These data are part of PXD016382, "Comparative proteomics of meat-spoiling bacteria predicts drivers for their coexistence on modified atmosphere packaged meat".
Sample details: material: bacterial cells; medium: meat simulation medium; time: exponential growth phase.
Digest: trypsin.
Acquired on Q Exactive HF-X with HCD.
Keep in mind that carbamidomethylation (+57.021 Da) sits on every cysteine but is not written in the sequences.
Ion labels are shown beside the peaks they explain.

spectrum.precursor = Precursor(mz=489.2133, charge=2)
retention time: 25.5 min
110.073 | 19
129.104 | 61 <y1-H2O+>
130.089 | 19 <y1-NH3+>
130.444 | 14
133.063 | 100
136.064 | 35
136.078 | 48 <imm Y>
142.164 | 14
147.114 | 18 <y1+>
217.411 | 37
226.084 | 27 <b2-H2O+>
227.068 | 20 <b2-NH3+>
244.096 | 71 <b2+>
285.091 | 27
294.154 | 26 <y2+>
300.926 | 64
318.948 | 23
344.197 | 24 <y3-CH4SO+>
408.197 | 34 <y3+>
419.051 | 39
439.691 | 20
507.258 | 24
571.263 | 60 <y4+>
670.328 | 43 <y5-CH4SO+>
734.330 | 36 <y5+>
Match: DQYYNM[+15.9949]K (0.99)
PTMs: oxidation on M6; Theoretical neutral mass: 976.3960 Da; Intensity explained: 54%; Bond coverage: 5 of 6; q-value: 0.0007; Neutral mass: 976.412 Da; Order not shown by the fragments: D1-Q2